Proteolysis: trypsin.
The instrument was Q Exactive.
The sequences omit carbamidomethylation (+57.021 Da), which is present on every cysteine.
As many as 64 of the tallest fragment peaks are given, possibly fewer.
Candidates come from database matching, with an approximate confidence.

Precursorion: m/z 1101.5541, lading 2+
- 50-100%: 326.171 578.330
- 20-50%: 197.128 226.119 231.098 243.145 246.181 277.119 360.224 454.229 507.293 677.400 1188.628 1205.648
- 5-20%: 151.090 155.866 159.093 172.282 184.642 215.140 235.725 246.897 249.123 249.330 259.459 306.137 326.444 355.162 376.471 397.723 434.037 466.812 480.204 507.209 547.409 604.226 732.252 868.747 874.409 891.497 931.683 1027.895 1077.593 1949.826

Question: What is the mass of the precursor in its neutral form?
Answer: Multiplying (m/z − 1.00728) by 2 gives a neutral mass of 2201.094 Da.

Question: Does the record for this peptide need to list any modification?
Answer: No reportable modification.

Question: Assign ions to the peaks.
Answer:
246.181  y2 +KV
360.224  y3 +N
507.293  y4 +F
578.330  y5 +A
677.400  y6 +V
891.497  y8 +DV
1077.593  y10 +SV
1205.648  y11 +Q
215.140  b2 +IT
1188.628  y11-NH3
197.128  b2-H2O
326.171  b3-H2O
231.098  int TE
243.145  int NK
249.123  int EF-CO
277.119  int EF
507.209  int TEFE

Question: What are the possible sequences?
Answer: ITEFEDYVQSVDVVAFNKV
ID confidence: confident, 99%

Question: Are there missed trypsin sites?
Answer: 1 missed: after K18.